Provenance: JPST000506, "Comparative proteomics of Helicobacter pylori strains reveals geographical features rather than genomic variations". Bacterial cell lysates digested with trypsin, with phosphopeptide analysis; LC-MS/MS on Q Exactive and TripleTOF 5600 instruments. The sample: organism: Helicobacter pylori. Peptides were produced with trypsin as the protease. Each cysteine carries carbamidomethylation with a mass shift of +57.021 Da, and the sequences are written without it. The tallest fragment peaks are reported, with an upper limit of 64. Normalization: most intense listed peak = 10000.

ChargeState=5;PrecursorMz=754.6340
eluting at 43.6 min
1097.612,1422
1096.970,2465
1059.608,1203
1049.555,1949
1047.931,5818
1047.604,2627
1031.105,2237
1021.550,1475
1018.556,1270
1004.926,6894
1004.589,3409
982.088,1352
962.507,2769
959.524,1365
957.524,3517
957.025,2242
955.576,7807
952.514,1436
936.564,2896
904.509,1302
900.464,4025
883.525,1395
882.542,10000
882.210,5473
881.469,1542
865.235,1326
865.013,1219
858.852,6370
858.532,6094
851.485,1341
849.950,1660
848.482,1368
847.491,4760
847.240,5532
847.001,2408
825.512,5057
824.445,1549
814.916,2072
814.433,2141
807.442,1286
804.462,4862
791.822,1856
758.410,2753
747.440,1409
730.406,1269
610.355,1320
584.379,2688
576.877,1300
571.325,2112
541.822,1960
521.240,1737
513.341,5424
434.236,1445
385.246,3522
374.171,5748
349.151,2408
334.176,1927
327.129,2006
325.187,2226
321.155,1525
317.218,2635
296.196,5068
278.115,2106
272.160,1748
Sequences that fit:
- ISLAPFEFGYAVTLAHPIRRLLLLSSVGYAPVGLK | 90%
Formula: C180H286N44O44 | Matched intensity: 57%
Assigned peaks:
317.22	y3
513.34	y5
584.38	y6
747.44	y7
804.46	y8
791.82	y22+++
825.51	y23+++
858.53	y24+++
882.21	y25+++
936.56	y26+++
955.58	y27+++
1004.59	y28+++
1047.60	y29+++
385.25	b4
758.41	b7
962.51	b9
730.41	y7-NH3
296.20	b3-H2O
272.16	SLA internal
325.19	APVG internal
334.18	YAV internal
374.17	PFE internal
521.24	PFEF internal
882.54	y25+++ isotope
1004.93	y28+++ isotope
1047.93	y29+++ isotope